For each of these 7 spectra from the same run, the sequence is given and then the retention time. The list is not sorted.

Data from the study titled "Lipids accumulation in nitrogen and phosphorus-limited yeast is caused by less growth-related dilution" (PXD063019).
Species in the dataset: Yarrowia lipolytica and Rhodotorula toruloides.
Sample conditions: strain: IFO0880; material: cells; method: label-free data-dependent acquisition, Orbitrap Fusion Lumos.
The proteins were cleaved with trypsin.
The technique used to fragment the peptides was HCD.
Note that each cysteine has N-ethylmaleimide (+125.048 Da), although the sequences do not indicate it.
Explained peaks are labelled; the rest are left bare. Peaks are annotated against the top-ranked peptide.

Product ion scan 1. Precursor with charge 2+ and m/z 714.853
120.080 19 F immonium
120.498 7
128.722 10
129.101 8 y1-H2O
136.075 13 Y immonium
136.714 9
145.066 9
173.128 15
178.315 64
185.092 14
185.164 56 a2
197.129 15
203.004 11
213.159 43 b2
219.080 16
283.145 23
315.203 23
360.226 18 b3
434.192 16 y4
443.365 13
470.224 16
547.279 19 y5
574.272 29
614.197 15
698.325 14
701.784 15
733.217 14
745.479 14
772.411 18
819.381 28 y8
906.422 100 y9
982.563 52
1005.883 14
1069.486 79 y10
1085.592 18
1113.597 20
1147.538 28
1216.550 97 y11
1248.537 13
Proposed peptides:
1. VLFYSSNALGDDK (confident)
Eluted at 57.5 min

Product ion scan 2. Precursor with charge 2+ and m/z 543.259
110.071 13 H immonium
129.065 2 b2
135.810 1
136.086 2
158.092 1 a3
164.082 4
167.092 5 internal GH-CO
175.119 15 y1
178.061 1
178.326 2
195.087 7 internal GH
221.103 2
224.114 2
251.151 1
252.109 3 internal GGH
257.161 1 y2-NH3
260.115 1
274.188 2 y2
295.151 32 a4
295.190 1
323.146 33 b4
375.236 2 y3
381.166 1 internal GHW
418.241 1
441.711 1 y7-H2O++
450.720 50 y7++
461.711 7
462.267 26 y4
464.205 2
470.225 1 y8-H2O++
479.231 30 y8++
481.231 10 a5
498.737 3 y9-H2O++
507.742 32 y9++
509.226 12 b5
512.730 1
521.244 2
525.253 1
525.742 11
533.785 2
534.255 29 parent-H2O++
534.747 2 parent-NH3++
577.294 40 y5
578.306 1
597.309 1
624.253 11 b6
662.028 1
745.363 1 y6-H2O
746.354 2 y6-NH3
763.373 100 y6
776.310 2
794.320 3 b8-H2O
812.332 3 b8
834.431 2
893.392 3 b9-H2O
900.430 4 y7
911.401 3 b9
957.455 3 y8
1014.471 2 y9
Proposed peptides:
1. AGGHWDSTVR (confident)
Eluted at 25.3 min

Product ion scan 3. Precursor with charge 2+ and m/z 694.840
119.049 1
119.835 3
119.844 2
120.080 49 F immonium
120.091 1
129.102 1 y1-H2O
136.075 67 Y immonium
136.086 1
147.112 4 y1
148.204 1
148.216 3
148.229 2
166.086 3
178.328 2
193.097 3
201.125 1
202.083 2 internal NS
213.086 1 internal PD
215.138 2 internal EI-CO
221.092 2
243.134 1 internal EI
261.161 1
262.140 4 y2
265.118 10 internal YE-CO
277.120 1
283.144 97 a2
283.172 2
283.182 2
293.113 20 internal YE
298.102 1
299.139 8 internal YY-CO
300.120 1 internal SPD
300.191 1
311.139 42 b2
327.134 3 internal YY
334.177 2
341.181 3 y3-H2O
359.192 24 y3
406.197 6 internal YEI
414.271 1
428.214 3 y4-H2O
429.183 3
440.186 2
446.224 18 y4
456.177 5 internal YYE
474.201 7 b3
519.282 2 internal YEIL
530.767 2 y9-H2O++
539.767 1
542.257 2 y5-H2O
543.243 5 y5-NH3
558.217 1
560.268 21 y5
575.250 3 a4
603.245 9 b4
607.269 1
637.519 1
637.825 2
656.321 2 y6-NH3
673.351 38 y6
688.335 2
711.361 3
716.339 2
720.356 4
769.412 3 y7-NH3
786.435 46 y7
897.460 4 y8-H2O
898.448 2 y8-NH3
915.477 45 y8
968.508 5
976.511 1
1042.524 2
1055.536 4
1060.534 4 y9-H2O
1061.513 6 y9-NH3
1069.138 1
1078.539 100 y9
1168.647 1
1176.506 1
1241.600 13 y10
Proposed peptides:
1. FYYEILNSPDK (confident)
Eluted at 71.7 min

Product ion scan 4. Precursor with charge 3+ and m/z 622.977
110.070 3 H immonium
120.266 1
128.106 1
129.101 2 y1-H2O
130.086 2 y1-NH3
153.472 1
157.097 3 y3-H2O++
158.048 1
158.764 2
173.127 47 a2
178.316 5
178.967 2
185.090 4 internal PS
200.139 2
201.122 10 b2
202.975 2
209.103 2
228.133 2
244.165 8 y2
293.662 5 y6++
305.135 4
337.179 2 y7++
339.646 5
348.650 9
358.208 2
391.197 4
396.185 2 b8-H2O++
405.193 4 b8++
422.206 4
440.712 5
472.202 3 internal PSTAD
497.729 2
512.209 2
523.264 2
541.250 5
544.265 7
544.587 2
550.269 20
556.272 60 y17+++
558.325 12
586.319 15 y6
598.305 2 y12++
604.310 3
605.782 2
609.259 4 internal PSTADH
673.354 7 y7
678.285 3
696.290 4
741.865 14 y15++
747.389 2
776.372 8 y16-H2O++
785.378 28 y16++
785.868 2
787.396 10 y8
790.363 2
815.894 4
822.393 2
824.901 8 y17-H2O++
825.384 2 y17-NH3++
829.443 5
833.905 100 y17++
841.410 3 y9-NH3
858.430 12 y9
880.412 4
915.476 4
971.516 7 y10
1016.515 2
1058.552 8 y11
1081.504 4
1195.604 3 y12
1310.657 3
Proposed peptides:
1. SLPSTADHSLANSPASSPK (confident)
Eluted at 33.9 min

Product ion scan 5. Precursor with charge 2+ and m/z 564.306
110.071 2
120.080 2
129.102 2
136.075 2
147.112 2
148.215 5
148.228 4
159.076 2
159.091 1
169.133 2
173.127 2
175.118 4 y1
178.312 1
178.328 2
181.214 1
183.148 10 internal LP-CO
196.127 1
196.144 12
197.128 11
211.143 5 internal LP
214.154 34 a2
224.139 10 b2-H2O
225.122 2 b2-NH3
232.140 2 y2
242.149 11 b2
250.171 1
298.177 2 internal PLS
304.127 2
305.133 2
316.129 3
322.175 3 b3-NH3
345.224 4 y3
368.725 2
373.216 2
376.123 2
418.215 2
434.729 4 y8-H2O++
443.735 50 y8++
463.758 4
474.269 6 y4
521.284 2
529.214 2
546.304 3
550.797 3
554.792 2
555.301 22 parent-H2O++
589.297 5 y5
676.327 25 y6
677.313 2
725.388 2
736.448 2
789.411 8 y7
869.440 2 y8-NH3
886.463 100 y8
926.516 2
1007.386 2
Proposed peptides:
1. QLPLSDEIGR (confident)
Eluted at 51.7 min

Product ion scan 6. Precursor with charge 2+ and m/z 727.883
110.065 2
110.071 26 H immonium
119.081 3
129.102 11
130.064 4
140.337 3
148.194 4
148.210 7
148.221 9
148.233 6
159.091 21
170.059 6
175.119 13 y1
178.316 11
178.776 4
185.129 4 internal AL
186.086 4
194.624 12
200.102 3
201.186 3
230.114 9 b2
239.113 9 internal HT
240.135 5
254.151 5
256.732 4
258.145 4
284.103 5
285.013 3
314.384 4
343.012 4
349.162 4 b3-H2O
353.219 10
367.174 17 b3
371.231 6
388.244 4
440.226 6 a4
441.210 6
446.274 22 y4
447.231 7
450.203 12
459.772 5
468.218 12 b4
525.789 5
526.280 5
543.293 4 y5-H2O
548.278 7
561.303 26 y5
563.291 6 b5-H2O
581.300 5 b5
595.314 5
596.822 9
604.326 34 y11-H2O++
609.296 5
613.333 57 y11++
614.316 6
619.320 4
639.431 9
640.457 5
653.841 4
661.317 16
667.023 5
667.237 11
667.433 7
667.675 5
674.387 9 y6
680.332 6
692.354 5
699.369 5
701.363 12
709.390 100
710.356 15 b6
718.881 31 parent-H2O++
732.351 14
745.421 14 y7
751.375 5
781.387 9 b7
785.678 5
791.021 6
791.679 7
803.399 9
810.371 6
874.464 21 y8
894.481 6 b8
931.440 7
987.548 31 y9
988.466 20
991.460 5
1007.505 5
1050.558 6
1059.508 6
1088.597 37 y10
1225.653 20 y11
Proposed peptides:
1. TQHTLEALN[Deamidated]GTLR (confident)
Eluted at 42.5 min

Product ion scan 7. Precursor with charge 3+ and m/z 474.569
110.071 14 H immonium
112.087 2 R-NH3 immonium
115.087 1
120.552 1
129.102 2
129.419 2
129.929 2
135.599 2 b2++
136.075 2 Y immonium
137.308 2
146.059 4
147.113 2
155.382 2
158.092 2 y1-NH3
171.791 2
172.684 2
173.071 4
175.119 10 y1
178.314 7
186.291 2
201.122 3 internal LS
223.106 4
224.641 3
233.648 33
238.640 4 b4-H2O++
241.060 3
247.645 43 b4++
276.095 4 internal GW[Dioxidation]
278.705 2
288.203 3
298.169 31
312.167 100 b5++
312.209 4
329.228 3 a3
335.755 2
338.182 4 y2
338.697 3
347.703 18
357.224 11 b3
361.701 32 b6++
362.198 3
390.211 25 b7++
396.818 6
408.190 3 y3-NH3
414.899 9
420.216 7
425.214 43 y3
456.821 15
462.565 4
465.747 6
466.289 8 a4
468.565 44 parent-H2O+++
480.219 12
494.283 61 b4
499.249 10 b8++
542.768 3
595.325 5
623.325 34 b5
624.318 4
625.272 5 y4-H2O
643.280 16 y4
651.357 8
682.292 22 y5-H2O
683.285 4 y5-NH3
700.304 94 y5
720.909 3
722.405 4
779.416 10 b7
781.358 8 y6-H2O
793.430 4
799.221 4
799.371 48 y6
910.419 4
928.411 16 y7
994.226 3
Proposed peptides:
1. RLSHEVGW[Dioxidation]SYR (probable)
Eluted at 20.8 min